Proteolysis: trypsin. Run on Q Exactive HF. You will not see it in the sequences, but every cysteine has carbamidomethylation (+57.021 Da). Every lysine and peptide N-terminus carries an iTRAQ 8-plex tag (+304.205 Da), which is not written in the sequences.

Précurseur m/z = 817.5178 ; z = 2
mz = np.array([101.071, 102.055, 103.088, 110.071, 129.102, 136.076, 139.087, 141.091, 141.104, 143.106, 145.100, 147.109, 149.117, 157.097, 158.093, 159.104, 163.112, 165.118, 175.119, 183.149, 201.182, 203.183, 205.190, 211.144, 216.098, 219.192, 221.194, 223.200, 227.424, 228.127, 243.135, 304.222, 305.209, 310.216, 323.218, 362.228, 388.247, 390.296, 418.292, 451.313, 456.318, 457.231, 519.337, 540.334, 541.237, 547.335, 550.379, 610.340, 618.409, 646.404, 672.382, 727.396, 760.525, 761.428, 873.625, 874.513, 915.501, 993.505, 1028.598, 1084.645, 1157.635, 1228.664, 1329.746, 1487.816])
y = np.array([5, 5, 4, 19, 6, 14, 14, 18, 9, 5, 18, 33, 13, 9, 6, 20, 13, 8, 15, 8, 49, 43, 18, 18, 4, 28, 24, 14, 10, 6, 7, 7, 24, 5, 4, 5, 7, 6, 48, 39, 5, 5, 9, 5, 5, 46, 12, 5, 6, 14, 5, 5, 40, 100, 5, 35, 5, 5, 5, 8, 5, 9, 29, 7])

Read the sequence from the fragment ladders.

In neutral form, the 2+ precursor at m/z 817.5178 has a mass of 1633.021 Da.

We read the y series from the C-terminus, starting from water plus a proton (19.018):
y1 451.313: +432.295 = K(+304.21)
y2 550.379: +99.066 = V
y4 760.525: +210.146 = perhaps L/I + P (order unknown)
The whole peptide (MH+) lies 873.50 above the last y ion, matching residues not identified by this step

b ions, from the N-terminus, starting at a proton (1.007):
b1 418.292: +417.285 = L/I with the terminal +304.21
b2 547.335: +129.043 = E
b3 646.404: +99.069 = V
b4 761.428: +115.024 = D
b5 874.513: +113.085 = L/I
b7 1084.645: +210.132 = perhaps L/I + P (order unknown)
MH+ minus water minus the last b ion: 531.37 = perhaps K(+304.21) + V (order unknown)

Partial sequence: LEVDL{210.132}VK. Mass does not tell L from I, so L stands for either.

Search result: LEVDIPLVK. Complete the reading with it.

The gap of 210.132 is PL, calculated 210.137.
The whole peptide comes to 1633.028 Da, against 1633.021 measured.

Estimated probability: 99%
Interpreted peaks: 761.428 -> b4 | 418.292 -> b1 | 547.335 -> b2 | 760.525 -> y4 | 451.313 -> y1 | 874.513 -> b5 | 305.209 -> cleaved tag | 646.404 -> b3 | 550.379 -> y2 | 519.337 -> a2 | 1084.645 -> b7 | 390.296 -> a1 | 618.409 -> a3 | 102.055 -> immonium E